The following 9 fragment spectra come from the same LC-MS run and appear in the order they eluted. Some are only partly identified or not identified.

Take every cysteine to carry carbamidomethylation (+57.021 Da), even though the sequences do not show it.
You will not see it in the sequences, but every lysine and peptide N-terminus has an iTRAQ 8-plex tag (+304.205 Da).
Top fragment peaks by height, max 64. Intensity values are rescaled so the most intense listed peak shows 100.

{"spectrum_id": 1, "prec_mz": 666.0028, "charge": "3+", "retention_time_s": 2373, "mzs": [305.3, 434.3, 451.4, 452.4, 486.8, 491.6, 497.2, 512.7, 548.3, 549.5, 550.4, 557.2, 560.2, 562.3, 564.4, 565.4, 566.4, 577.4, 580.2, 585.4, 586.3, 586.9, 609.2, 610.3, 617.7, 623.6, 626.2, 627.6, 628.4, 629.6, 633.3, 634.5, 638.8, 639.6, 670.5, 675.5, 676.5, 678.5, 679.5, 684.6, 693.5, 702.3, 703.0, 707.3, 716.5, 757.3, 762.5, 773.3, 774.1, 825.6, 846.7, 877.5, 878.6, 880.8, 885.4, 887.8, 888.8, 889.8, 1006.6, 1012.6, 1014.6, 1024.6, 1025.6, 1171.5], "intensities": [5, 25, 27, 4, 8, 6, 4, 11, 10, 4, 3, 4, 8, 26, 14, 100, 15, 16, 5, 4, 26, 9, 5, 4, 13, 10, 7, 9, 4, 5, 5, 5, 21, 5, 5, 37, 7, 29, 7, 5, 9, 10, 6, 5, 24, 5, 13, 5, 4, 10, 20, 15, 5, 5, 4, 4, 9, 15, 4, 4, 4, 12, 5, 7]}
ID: EQLSDM[+31.9898]MM[+15.9949]INK [toss-up, 50%]; alternatively EQLSDMM[+31.9898]M[+15.9949]INK [toss-up, 40%]
Positional isomers that this scan does not fully resolve.
Peak labels for the leading candidate: y1 at 451.4, y2 at 565.4, y3 at 678.5, y4 at 825.6, y6 2+ at 560.2, y7 2+ at 617.7, b1 at 434.3, b2 at 562.3, b3 at 675.5, b4 at 762.5, b5 at 877.5, b7 at 1171.5, b7 2+ at 586.3, b9 2+ at 716.5, y2-NH3 at 548.3, b7-H2O 2+ at 577.4, y1 isotope at 452.4, y2-NH3 isotope at 549.5, y2 isotope at 566.4, b3 isotope at 676.5, y3 isotope at 679.5, b5 isotope at 878.6

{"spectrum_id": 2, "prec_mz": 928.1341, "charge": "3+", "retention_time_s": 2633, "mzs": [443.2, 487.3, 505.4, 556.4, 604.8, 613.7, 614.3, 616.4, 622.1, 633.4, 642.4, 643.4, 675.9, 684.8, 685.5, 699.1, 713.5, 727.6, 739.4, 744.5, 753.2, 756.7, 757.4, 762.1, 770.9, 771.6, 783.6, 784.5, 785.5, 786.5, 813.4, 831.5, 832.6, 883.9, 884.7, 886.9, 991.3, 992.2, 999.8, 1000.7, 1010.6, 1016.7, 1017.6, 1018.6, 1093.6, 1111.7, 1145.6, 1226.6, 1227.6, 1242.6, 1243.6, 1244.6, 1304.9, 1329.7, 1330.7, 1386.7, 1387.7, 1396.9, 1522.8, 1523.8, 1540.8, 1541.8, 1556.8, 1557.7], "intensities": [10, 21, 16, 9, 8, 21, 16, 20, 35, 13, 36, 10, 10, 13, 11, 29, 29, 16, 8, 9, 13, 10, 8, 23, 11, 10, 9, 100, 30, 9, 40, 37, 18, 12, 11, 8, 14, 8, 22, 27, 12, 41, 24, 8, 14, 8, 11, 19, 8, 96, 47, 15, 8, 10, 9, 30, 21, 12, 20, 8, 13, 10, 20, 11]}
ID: TVHAAPETN[+0.9840]GIGSPEGQSQEAQLR [near certain, 98%]
Formula: C109[13C]7H188N35[15N]O43; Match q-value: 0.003
Peak labels: y4 at 487.3, y5 at 616.4, y6 at 744.5, y7 at 831.5, y9 at 1016.7, y10 at 1145.6, y11 at 1242.6, y11 2+ at 622.1, y12 at 1329.7, y13 at 1386.7, y15 at 1556.8, y17 2+ at 886.9, b2 at 505.4, b3 at 642.4, b4 at 713.5, b5 at 784.5, b7 at 1010.6, b8 at 1111.7, b8 2+ at 556.4, b9 at 1226.6, b11 at 1396.9, b11 2+ at 699.1, b12 2+ at 727.6, b13 at 1540.8, b13 2+ at 770.9, b15 2+ at 883.9, b23 2+ at 1304.9, y7-H2O at 813.4, b8-H2O at 1093.6, b13-H2O at 1522.8, b13-H2O 2+ at 762.1, a4 or y13-NH3 2+ at 685.5, b3 isotope at 643.4, b5 isotope at 785.5, y7 isotope at 832.6, y9 isotope at 1017.6, b9 isotope at 1227.6, y11 isotope at 1243.6, y12 isotope at 1330.7, y13 isotope at 1387.7, b13-H2O isotope at 1523.8, b13 isotope at 1541.8, y15 isotope at 1557.7

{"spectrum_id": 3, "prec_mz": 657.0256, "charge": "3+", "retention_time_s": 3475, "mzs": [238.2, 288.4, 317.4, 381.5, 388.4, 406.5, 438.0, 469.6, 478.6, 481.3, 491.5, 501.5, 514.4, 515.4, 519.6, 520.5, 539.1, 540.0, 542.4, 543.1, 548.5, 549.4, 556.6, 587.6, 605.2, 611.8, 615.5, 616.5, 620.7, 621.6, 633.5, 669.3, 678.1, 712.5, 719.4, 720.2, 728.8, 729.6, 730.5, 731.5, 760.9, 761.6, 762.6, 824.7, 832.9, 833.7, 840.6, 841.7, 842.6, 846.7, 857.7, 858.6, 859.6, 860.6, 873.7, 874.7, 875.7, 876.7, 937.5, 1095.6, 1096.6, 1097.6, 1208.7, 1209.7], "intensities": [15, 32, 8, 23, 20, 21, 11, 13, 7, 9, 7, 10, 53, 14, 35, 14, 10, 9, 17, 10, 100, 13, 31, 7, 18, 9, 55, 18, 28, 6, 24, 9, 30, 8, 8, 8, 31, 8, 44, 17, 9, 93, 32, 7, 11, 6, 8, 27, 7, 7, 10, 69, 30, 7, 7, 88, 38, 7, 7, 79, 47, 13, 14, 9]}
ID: TLNQLGT[-18.0106]PQDTPELR [likely, 80%]
Peak labels: y2 at 288.4, y4 at 514.4, y5 at 615.5, y6 at 730.5, y7 at 858.6, y8 2+ at 478.6, y10 at 1095.6, y10 2+ at 548.5, y11 at 1208.7, y11 2+ at 605.2, b1 at 406.5, b2 at 519.6, b3 at 633.5, b4 at 761.6, b4 2+ at 381.5, b5 at 874.7, b5 2+ at 438.0, b8 2+ at 556.6, b9 2+ at 620.7, b10 2+ at 678.1, b11 2+ at 728.8, b13 2+ at 841.7, y6-H2O at 712.5, y7-H2O at 840.6, y8-H2O 2+ at 469.6, b2-H2O at 501.5, b5-NH3 at 857.7, a2 at 491.5, a5 at 846.7, y12 2+ or b10-H2O 2+ at 669.3, y4 isotope at 515.4, b2 isotope at 520.5, y6 isotope at 731.5, b4 isotope at 762.6, y7 isotope at 859.6, b5 isotope at 875.7, y10 isotope at 1096.6, y11 isotope at 1209.7

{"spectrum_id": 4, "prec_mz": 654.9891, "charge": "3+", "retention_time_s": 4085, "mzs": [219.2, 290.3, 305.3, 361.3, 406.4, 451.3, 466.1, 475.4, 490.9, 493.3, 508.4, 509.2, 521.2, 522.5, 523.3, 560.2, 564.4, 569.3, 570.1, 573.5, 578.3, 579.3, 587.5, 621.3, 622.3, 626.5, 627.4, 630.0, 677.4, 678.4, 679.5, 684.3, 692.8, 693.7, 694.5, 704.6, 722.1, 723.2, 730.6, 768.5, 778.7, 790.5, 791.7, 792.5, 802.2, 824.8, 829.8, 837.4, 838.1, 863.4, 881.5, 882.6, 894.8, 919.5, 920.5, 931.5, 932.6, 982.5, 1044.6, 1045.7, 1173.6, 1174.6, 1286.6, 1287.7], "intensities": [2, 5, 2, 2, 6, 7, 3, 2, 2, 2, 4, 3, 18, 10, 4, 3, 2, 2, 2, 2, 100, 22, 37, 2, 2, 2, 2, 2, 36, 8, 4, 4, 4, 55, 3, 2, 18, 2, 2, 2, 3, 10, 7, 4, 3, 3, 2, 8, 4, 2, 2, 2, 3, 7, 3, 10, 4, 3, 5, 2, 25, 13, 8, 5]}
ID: TSYGW[+31.9898]IEIVGCADR [very likely, 85%]
Formula: C78[13C]7H131N22[15N]O28S; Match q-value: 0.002
Peak labels: y2 at 290.3, y3 at 361.3, y4 at 521.2, y5 at 578.3, y6 at 677.4, y7 at 790.5, y8 at 919.5, b1 at 406.4, b2 at 493.3, b5 at 931.5, b6 at 1044.6, b7 at 1173.6, b7 2+ at 587.5, b8 at 1286.6, b9 2+ at 693.7, b10 2+ at 722.1, b12 2+ at 837.4, y5-H2O at 560.2, y5 isotope at 579.3, y6 isotope at 678.4, y8 isotope at 920.5, b5 isotope at 932.6, b6 isotope at 1045.7, b7 isotope at 1174.6, b8 isotope at 1287.7

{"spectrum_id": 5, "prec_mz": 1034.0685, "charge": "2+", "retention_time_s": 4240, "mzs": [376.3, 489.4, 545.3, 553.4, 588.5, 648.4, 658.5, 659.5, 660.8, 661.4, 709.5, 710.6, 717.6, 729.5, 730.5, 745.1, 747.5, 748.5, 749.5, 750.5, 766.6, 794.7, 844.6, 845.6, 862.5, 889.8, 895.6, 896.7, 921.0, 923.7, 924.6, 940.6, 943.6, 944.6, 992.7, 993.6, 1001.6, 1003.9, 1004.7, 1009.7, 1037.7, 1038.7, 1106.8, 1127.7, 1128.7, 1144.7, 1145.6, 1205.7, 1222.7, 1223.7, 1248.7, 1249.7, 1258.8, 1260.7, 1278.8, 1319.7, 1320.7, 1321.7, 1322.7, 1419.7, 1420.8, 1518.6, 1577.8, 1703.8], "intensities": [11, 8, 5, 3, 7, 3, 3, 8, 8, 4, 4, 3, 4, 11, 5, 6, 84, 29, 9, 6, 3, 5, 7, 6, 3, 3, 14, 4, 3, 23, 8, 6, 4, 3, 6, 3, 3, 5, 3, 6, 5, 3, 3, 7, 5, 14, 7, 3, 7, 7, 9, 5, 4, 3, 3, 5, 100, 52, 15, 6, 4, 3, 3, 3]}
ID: AIVAIENPADVSVISSR + a sodium ion in place of a proton (+21.982 Da) (site open) [very likely, 90%]
Peak labels: y6 at 648.4, y7 at 747.5, y8 at 862.5, y11 at 1144.7, b1 at 376.3, b2 at 489.4, b3 at 588.5, b4 at 659.5, b6 at 923.7, b7 at 1037.7, b9 at 1205.7, b10 at 1320.7, b11 at 1419.7, y7-H2O at 729.5, y8-H2O at 844.6, y11-NH3 at 1127.7, a6 at 895.6, a7 at 1009.7, a8 at 1106.8, y7 isotope at 748.5, b6 isotope at 924.6, b7 isotope at 1038.7, y11-NH3 isotope at 1128.7, y11 isotope at 1145.6, b10 isotope at 1321.7, b11 isotope at 1420.8

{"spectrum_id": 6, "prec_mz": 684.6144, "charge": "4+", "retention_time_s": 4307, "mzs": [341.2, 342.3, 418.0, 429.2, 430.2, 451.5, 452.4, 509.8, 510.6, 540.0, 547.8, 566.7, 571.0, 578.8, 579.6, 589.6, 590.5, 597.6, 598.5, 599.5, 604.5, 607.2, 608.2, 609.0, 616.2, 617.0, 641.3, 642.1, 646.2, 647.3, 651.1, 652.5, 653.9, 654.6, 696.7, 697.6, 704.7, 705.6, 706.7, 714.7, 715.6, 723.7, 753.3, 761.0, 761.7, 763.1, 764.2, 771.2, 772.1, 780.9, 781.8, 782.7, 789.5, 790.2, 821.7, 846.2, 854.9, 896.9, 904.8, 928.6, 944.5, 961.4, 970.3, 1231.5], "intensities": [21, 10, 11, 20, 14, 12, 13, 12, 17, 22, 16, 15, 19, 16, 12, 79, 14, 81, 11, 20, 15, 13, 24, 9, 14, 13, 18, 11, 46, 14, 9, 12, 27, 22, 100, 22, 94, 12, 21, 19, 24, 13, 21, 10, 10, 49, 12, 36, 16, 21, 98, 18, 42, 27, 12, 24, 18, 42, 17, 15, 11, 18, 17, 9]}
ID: M[+15.9949]TDIM[+31.9898]TEGITIVEDINKR [very likely, 85%]
Formula: C101[13C]14H199N29[15N]2O40S2; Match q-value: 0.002
Peak labels: y2 at 607.2, y4 2+ at 418.0, y6 2+ at 540.0, y8 2+ at 646.2, y9 2+ at 696.7, y11 2+ at 781.8, y12 2+ at 846.2, y13 2+ at 896.9, b1 at 452.4, b5 at 944.5, b8 at 1231.5, b10 2+ at 723.7, b11-H2O 2+ at 771.2, y7 2+ or y2-H2O at 589.6

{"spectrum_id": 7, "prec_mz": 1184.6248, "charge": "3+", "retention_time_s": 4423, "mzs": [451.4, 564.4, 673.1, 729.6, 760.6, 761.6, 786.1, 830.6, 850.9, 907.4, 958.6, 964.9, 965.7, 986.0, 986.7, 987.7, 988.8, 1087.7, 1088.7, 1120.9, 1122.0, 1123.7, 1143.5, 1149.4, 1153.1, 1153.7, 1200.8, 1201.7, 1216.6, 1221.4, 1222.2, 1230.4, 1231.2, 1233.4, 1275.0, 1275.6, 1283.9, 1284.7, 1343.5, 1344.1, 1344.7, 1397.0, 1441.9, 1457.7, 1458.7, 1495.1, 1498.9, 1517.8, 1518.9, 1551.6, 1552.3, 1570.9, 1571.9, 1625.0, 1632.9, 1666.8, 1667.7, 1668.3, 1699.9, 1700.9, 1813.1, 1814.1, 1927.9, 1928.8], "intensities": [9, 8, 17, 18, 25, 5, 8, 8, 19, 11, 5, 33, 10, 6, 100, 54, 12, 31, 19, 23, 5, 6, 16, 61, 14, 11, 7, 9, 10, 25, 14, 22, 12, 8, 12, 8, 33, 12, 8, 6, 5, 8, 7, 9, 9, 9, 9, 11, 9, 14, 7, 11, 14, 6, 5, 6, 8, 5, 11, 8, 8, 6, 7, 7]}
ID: QHFIQEEQILEIDCTM[+31.9898]LTPEPVLK [very likely, 90%]
Formula: C143[13C]14H255N37[15N]2O49S2; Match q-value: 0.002
Peak labels: y1 at 451.4, y2 at 564.4, y4 at 760.6, y6 at 986.7, y7 at 1087.7, y8 at 1200.8, y11 at 1625.0, b4 at 830.6, b5 at 958.6, b7 at 1216.6, b8 2+ at 673.1, b9 at 1457.7, b9 2+ at 729.6, b10 at 1570.9, b10 2+ at 786.1, b11 at 1699.9, b11 2+ at 850.9, b12 at 1813.1, b12 2+ at 907.4, b13 2+ at 964.9, b18 2+ at 1283.9, b20 2+ at 1397.0, b22 2+ at 1495.1, y18 2+ or b17 2+ at 1233.4, b23 2+ or y23-H2O 2+ at 1551.6, y4 isotope at 761.6, y6 isotope at 987.7, y7 isotope at 1088.7, b9 isotope at 1458.7, b11 isotope at 1700.9, b12 isotope at 1814.1

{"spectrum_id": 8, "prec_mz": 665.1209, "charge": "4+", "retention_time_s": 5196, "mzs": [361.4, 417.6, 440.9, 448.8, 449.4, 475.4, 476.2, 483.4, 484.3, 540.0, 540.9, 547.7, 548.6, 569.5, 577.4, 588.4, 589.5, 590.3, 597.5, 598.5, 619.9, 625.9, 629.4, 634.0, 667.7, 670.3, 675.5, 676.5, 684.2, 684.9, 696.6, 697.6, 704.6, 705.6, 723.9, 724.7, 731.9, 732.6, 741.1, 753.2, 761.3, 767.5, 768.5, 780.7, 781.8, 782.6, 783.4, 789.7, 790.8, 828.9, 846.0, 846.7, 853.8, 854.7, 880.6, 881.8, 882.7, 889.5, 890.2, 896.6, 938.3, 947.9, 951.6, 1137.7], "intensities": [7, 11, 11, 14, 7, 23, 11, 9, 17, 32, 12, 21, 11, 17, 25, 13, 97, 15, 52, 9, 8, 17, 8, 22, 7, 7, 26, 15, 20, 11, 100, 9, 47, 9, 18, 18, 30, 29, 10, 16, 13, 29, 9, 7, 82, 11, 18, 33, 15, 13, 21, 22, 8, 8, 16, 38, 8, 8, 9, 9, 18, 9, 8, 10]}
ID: M[+31.9898]SDILAEGITIVEDINKR [very likely, 90%]
Formula: C100[13C]14H197N29[15N]2O38S; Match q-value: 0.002
Peak labels: y3 2+ at 361.4, y6 2+ at 540.0, y9 2+ at 696.6, y10 2+ at 753.2, y11 2+ at 781.8, y13 2+ at 881.8, y14 2+ at 938.3, b3 at 670.3, b4 at 783.4, b5 at 896.6, b9 2+ at 634.0, b11 2+ at 741.1, b10-H2O 2+ at 675.5, y7 2+ or y2-H2O at 589.5, y12 2+ or b13-H2O 2+ at 846.0

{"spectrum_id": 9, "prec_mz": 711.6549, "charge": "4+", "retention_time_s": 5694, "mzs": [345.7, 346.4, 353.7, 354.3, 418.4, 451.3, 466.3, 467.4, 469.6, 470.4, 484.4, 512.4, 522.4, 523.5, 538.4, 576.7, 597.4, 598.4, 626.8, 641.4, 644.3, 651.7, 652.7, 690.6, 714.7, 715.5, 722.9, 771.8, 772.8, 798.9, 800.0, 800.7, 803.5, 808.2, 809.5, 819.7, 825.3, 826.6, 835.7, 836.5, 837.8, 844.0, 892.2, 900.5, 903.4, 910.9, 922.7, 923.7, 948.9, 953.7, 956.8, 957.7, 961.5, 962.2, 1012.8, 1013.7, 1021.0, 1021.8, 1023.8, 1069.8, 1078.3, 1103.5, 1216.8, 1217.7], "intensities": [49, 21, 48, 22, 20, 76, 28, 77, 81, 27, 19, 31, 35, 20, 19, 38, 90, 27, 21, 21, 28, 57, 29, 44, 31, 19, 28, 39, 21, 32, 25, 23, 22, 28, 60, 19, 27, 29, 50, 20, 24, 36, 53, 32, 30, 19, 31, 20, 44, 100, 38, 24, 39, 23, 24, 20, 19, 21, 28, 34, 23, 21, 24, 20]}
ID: no reliable match

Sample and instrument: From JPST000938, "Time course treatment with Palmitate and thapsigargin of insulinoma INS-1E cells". In terms of species, the sample is from Rattus rattus. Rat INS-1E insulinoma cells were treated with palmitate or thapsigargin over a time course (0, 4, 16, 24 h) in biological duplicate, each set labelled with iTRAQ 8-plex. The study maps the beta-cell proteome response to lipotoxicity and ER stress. Sample conditions: material: INS-1E insulinoma cells; strain: INS-1E. For digestion, trypsin was used. Setup: LTQ Orbitrap Velos, CID. Fragment tolerance: 0.5 m/z.